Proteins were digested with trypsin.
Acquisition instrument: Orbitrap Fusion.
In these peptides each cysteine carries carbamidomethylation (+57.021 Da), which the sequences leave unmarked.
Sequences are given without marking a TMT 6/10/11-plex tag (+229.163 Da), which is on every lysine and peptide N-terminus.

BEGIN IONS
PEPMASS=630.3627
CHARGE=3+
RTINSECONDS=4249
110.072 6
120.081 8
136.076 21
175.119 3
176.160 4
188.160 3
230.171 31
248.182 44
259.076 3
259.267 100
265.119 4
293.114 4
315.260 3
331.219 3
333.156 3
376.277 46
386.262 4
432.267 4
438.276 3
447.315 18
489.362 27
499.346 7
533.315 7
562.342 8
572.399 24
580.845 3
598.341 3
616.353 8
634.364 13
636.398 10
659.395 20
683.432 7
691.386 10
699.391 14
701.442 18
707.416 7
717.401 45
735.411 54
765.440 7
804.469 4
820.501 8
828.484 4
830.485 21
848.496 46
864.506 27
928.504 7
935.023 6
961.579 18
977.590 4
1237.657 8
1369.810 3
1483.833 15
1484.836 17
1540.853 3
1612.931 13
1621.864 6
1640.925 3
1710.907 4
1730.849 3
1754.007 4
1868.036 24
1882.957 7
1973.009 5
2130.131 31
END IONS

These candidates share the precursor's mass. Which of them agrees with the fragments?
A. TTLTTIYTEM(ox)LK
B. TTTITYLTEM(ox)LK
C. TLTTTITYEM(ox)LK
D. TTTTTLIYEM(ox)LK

Answer: D

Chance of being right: 99%
Matched peaks:
136.076 immonium Y
230.171 cleaved tag
331.219 b1
376.277 y1
432.267 b2
489.362 y2
533.315 b3
572.399 y3-CH4SO
616.353 b4-H2O
634.364 b4
636.398 y3
701.442 y4-CH4SO
707.416 a5
717.401 b5-H2O
735.411 b5
765.440 y4
820.501 a6
830.485 b6-H2O
848.496 b6
864.506 y5-CH4SO
928.504 y5
961.579 b7
977.590 y6-CH4SO
1540.853 y11-H2O